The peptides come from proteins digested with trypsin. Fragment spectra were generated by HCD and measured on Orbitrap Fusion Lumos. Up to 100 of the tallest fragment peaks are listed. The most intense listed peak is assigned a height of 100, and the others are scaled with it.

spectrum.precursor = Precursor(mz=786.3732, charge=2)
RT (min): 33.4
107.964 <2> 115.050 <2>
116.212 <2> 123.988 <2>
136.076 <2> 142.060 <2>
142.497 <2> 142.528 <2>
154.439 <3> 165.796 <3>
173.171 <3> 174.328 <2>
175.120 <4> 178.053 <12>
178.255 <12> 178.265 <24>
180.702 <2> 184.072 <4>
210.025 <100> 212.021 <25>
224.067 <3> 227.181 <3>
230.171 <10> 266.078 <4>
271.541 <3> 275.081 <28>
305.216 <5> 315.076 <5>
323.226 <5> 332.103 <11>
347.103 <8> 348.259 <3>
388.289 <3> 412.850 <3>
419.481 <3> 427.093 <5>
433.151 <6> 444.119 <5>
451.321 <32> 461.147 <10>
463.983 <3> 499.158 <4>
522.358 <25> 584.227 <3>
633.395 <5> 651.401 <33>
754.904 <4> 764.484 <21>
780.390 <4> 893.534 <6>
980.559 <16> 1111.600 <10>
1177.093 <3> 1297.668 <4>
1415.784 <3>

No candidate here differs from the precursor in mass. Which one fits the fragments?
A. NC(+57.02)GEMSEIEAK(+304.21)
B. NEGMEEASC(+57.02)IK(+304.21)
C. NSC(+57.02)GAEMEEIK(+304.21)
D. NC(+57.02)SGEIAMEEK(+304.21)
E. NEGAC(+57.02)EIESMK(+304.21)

Chosen: A (NC(+57.02)GEMSEIEAK(+304.21)). Matched b and y ions by option: 11 for A, 1 for B, 1 for C, 3 for D and 1 for E.

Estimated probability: 99%
Identified fragments:
275.081 → b2+
305.216 → intact tag
315.076 → b3-NH3+
332.103 → b3+
347.103 → int(C(+57.02)GE)
433.151 → a4+
444.119 → b4-NH3+
451.321 → y1+
461.147 → b4+
522.358 → y2+
633.395 → y3-H2O+
651.401 → y3+
764.484 → y4+
893.534 → y5+
980.559 → y6+
1111.600 → y7+
1297.668 → y9+